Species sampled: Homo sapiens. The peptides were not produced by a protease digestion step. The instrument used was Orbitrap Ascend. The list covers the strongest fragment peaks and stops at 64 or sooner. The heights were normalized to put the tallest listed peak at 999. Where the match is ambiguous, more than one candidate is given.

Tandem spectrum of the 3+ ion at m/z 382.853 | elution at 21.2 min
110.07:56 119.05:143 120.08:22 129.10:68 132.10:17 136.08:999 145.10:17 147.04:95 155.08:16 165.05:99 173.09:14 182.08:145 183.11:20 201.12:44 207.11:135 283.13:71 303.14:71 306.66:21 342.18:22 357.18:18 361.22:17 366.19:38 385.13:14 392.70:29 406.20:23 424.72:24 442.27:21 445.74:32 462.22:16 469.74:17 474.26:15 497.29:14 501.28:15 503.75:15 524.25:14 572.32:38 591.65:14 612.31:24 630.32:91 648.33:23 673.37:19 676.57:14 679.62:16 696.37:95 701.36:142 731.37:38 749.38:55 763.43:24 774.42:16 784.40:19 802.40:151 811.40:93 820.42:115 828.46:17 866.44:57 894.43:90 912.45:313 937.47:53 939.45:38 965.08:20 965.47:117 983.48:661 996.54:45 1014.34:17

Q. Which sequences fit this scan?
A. YATDRKETY (firm)

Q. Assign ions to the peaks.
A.
- Y immonium, 136.08
- y8+, 983.48
- y7+, 912.45
- y1+, 182.08
- a2+, 207.11
- b8+, 965.47
- y5+, 696.37
- y6+, 811.40
- y7-H2O+, 894.43
- y2+, 283.13
- a8+, 937.47
- y6++, 406.20
- int AT-CO, 145.10
- int AT-H2O, 155.08
- int TDRK, 501.28
- int AT, 173.09

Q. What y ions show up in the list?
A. y1, y2, y5, y6, y7 and y8.

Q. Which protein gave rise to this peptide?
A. ATP synthase mitochondrial F1 complex assembly factor 1 (ATPAF1, Q5TC12), residues 280 to 288.